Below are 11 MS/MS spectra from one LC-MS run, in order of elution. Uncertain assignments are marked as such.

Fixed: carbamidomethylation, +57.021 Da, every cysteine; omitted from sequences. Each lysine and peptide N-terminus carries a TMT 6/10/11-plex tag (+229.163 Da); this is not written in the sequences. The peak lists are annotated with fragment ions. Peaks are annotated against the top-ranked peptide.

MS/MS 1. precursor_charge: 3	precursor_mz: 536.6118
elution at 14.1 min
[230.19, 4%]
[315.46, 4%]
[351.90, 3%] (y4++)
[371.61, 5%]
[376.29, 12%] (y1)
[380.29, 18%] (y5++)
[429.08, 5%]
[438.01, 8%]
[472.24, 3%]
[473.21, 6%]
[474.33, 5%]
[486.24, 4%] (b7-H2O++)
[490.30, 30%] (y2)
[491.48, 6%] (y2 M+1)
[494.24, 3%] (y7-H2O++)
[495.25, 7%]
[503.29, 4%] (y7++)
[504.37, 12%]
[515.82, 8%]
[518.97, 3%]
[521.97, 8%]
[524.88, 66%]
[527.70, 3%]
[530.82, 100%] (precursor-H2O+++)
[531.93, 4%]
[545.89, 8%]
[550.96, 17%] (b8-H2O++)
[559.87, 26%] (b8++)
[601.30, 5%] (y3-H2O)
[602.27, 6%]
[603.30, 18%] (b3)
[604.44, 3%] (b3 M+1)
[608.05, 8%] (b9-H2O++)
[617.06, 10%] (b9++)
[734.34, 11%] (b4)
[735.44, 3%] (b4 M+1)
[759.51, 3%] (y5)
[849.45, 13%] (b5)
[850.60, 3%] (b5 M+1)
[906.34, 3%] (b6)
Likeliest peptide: MIEMDGT(-h2o)ENK [leaning]; alternatively MIEMDGTE(-h2o)NK [doubtful]

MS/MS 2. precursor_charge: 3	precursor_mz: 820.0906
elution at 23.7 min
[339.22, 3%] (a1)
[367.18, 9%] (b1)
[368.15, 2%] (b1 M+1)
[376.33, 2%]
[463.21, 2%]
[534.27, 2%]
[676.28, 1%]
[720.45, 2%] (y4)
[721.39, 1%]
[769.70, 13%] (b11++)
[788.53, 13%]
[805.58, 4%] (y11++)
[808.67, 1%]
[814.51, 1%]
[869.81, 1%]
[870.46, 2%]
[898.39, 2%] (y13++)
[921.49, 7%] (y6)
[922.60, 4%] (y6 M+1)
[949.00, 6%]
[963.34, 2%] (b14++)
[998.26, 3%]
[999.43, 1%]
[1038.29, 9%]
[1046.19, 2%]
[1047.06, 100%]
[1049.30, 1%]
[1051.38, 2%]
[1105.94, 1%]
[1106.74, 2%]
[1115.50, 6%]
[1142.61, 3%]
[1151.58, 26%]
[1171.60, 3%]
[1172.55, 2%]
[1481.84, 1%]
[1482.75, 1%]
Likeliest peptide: HPVTGQFLYQDSNWASK and a sodium ion in place of a proton (+21.982 Da), position not fixed by the fragments [fairly confident]

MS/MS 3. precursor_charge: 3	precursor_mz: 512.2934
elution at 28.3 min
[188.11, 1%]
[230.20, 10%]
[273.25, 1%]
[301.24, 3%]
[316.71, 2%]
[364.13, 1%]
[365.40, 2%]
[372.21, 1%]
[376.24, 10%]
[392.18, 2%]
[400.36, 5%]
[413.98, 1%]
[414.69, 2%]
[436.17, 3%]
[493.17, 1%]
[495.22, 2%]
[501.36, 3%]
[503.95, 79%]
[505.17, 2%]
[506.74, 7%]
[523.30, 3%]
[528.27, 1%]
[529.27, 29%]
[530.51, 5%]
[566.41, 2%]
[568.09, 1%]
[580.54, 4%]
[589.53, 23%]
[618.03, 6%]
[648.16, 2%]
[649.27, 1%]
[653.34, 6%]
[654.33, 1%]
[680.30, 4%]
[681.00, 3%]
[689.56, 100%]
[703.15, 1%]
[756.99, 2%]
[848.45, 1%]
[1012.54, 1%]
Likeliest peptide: no reliable match

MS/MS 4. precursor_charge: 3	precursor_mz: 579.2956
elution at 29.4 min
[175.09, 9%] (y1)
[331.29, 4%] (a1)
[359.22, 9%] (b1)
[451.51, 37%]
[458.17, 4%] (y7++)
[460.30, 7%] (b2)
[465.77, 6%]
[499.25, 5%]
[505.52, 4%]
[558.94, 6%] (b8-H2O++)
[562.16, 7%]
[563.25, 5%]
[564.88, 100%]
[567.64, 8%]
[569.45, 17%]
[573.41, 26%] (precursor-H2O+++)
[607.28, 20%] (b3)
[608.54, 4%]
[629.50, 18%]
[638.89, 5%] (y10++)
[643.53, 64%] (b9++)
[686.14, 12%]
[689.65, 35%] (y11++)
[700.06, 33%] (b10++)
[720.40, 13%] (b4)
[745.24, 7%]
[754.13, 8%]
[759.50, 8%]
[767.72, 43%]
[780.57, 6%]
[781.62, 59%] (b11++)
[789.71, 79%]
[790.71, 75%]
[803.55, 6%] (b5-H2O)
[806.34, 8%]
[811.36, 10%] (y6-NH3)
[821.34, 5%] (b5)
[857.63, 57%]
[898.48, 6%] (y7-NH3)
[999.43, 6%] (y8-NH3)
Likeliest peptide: ETFLTSPEELYR with a sodium ion in place of a proton (+21.982 Da); the site is not settled [fairly confident]

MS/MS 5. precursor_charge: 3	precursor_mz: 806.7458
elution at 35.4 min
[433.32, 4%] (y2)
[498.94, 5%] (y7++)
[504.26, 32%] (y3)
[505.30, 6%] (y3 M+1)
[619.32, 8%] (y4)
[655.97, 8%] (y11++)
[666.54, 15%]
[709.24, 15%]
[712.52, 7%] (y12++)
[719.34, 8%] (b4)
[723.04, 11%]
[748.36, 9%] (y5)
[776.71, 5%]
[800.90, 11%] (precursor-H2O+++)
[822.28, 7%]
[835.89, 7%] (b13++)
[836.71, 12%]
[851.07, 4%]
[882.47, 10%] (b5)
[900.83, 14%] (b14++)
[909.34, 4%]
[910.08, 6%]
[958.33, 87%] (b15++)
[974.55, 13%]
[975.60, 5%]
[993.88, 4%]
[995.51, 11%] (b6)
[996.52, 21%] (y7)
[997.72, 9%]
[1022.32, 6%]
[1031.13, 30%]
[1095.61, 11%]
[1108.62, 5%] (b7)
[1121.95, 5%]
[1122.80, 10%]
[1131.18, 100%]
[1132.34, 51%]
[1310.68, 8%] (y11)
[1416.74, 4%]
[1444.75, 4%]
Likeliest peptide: ECSIYLIGGSIPEEDAGK + a sodium ion in place of a proton (+21.982 Da) (site open) [fairly confident]

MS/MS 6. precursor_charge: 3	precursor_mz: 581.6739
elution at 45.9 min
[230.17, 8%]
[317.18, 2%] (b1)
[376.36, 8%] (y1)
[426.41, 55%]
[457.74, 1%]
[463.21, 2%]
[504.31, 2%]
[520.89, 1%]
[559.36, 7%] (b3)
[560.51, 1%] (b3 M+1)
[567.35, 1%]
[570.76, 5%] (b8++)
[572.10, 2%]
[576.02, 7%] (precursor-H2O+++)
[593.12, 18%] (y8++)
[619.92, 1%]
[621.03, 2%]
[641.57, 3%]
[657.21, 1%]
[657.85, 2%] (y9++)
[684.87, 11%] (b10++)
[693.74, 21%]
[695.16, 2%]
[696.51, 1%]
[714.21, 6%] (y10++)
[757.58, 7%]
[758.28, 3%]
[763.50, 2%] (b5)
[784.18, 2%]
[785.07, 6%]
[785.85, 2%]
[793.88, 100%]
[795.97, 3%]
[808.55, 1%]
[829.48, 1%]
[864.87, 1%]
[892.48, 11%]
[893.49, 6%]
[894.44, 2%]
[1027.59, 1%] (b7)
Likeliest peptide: SIEGFEILVQK and a sodium ion in place of a proton (+21.982 Da), position not fixed by the fragments [tentative]

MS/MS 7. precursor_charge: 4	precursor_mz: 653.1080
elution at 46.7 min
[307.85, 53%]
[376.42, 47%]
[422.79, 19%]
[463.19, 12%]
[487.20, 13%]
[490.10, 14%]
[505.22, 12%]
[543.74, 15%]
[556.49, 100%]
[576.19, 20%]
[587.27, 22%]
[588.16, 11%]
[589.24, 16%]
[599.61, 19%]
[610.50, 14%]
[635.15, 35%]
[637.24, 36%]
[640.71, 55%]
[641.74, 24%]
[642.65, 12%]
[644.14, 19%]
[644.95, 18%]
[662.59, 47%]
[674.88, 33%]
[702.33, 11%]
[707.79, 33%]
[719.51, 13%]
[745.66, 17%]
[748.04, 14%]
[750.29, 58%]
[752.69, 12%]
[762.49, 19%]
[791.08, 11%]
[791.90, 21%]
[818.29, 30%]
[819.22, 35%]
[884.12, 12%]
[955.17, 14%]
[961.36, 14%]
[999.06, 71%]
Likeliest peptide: no confident match

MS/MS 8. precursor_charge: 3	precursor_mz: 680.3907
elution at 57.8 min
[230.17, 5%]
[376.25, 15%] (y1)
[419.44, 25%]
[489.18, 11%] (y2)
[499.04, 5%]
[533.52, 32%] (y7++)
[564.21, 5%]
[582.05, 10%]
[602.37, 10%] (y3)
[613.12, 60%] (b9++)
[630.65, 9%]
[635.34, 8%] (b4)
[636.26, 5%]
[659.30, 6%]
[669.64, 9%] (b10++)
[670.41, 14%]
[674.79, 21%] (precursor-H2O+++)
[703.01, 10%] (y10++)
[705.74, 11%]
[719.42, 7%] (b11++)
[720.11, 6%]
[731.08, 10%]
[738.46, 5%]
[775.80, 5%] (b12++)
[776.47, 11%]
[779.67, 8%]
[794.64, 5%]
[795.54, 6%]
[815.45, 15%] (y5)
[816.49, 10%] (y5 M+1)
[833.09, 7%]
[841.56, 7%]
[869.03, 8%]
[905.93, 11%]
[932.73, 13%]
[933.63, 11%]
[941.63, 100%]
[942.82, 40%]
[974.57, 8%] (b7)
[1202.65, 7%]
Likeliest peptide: GNFSPLELDNVLLK with a sodium ion in place of a proton (+21.982 Da); the site is not settled [tentative]

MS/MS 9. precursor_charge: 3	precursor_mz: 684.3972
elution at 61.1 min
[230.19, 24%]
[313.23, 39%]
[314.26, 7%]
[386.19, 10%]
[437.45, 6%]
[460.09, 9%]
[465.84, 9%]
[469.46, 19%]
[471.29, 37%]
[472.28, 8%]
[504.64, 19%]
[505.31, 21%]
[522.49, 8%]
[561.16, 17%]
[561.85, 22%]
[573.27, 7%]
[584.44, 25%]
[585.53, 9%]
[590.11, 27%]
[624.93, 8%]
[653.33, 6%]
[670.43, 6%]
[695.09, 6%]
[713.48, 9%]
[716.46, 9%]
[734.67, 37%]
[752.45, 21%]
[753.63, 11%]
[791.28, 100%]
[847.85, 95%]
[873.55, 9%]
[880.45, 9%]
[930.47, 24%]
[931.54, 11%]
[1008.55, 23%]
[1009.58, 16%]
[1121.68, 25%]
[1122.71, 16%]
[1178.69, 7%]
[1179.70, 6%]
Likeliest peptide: none found

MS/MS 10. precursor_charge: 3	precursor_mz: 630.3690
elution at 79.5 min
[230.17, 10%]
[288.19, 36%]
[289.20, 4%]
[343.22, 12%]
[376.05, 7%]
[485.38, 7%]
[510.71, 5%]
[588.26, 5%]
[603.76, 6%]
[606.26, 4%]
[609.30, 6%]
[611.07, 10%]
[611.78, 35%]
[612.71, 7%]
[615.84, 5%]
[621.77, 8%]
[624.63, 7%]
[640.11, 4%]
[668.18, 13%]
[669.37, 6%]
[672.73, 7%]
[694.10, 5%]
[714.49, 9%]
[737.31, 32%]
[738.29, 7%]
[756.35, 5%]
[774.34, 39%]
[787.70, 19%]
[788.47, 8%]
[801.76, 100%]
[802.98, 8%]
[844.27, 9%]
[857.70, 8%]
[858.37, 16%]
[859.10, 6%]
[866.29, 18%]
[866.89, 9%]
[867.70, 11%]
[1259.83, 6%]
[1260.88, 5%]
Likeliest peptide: no confident match

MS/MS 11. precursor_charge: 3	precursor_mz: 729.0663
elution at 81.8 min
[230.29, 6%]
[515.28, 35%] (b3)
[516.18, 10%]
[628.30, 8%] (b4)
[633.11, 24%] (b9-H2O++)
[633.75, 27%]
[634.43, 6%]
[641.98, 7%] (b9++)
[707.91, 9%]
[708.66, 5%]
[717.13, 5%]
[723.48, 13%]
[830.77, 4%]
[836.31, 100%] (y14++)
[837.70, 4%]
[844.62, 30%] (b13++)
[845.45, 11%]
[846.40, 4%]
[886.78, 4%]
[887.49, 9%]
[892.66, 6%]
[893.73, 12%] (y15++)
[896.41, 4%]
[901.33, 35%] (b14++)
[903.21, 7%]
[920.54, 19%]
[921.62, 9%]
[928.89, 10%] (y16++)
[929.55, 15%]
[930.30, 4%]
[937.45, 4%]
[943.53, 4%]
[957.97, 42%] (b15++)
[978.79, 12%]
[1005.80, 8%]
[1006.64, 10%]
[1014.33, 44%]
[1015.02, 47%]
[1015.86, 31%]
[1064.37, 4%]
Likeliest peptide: VADLYELVQYAGNIIPR with a sodium ion in place of a proton (+21.982 Da) (unlocalised) [tentative]

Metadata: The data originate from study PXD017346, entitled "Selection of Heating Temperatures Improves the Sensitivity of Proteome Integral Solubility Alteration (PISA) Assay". Sample from Homo sapiens. The study evaluates how the choice of heating temperatures affects the sensitivity of the proteome integral solubility alteration (PISA) thermal shift assay. Human cell line lysate was treated with a ligand (here 10 mM NAD) or control, heated at selected temperatures (52 and 54 °C), and the soluble fractions were compared by TMT-based quantitative proteomics. Lysates reduced (TCEP), alkylated (iodoacetamide), SP3 on-bead Lys-C/trypsin digestion, TMT labelling, pooling, high-pH reversed-phase fractionation into 24 fractions; LC-MS/MS with FAIMS on Orbitrap Fusion. Experimental condition: material: cell line lysate. Protein digestion was performed with trypsin. Instrument and fragmentation method: Orbitrap Fusion, CID. Expect fragment mass errors of up to 0.5 m/z.